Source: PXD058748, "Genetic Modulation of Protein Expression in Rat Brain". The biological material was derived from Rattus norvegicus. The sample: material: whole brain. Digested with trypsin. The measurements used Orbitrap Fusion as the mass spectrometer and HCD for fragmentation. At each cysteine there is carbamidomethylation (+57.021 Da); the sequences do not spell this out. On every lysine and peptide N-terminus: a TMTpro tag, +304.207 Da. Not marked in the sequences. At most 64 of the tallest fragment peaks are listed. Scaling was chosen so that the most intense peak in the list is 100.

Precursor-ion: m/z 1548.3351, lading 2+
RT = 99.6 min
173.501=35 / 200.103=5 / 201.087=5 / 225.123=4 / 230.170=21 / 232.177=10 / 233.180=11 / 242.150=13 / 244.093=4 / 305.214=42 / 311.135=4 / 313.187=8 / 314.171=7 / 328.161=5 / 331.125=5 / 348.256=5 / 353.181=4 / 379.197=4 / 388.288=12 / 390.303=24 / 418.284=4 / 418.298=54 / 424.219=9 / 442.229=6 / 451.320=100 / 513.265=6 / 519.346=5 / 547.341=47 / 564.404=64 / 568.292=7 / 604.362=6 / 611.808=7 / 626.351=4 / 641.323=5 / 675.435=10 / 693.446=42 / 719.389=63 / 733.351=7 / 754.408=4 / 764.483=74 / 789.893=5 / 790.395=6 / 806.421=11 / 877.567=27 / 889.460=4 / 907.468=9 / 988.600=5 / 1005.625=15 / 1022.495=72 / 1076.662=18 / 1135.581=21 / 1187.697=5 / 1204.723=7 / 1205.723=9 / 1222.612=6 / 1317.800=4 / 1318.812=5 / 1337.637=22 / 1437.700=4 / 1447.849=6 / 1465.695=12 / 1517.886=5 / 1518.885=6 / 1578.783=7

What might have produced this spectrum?
LEGDSTDLSDQIAELQAQIAELK
Posterior probability: 99%
Other candidates: none in contention

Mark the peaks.
200.103 is internal-QA | 201.087 is internal-AE | 242.150 is internal-QI | 244.093 is internal-DQ | 305.214 is tag ion | 313.187 is internal-QIA | 314.171 is internal-IAE | 328.161 is internal-QAQ | 331.125 is internal-SDQ | 390.303 is a1 | 418.298 is b1 | 442.229 is internal-QIAE | 451.320 is y1 | 519.346 is a2 | 547.341 is b2 | 564.404 is y2 | 604.362 is b3 | 675.435 is y3-H2O | 693.446 is y3 | 719.389 is b4 | 764.483 is y4 | 806.421 is b5 | 877.567 is y5 | 889.460 is b6-H2O | 907.468 is b6 | 988.600 is y6-NH3 | 1005.625 is y6 | 1022.495 is b7 | 1076.662 is y7 | 1135.581 is b8 | 1187.697 is y8-NH3 | 1204.723 is y8 | 1205.723 is y8 isotope | 1222.612 is b9 | 1317.800 is y9 | 1318.812 is y9 isotope | 1337.637 is b10 | 1437.700 is a11 | 1465.695 is b11 | 1517.886 is y11 | 1518.885 is y11 isotope | 1578.783 is b12